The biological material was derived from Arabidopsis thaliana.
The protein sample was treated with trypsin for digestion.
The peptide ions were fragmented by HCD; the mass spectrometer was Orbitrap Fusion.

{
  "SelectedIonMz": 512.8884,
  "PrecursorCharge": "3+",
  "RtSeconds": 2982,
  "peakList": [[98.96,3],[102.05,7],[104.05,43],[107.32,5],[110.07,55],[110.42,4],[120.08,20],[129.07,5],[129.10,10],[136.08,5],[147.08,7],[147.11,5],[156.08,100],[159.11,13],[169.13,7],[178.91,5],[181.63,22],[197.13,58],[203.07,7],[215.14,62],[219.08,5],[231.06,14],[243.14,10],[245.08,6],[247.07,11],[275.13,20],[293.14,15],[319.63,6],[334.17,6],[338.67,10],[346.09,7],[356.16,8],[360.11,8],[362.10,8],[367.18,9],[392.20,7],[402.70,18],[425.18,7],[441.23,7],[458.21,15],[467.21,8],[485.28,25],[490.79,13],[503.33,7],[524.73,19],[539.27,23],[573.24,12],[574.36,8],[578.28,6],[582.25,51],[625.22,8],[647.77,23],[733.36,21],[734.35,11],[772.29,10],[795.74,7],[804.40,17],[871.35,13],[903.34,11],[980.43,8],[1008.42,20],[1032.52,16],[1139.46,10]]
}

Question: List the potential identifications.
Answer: ELMDDEAGHFVHH
P(correct): 99%
Competing matches: nothing close

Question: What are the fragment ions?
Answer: 156.08 (y1) | 293.14 (y2) | 392.20 (y3) | 539.27 (y4) | 338.67 (y5 2+) | 733.36 (y6) | 367.18 (y6 2+) | 804.40 (y7) | 402.70 (y7 2+) | 467.21 (y8 2+) | 524.73 (y9 2+) | 582.25 (y10 2+) | 647.77 (y11 2+) | 573.24 (b10 2+) | 275.13 (y2-H2O) | 458.21 (y8-H2O 2+) | 356.16 (b3-H2O) | 102.05 (a1) | 215.14 (a2) | 129.07 (internal-AG) | 203.07 (internal-DD-CO) | 219.08 (internal-MD-CO) | 231.06 (internal-DD) | 245.08 (internal-DE) | 247.07 (internal-MD) | 360.11 (internal-DDE) | 362.10 (internal-MDD) | 441.23 (internal-GHFV) | 104.05 (immonium M) | 110.07 (immonium H) | 120.08 (immonium F)